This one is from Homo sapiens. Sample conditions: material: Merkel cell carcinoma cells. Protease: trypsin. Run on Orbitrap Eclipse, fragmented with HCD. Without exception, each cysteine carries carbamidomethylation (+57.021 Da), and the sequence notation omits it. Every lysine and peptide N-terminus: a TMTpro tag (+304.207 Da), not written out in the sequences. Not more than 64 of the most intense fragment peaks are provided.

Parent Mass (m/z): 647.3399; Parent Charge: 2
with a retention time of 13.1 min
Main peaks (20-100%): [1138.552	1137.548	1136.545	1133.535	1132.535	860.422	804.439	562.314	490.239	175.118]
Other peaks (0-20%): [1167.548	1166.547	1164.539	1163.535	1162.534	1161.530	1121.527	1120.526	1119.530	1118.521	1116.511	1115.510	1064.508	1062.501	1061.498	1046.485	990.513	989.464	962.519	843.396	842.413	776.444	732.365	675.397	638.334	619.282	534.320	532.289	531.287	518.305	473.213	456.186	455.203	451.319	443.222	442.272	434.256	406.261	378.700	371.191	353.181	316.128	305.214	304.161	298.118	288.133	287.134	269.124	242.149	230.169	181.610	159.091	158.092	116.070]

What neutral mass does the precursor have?
Multiplying (m/z − 1.00728) by 2 gives a neutral mass of 1292.665 Da.

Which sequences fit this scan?
EQLEWER, probability 99%

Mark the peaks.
{"175.118": "y1", "804.439": "b4", "490.239": "y3", "562.314": "b2", "860.422": "y6", "159.091": "W immonium", "675.397": "b3", "434.256": "b1", "473.213": "y3-NH3", "990.513": "b5", "732.365": "y5", "287.134": "y2-NH3", "304.161": "y2", "776.444": "a4", "619.282": "y4", "158.092": "y1-NH3", "371.191": "internal-QLE", "305.214": "whole tag", "843.396": "y6-NH3", "962.519": "a5", "842.413": "y6-H2O", "406.261": "a1", "534.320": "a2", "638.334": "parent-H2O++", "353.181": "internal-QLE-H2O"}

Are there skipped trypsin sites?
None were missed.

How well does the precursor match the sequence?
Theoretical m/z = 647.3416, thus error = -2.6 ppm.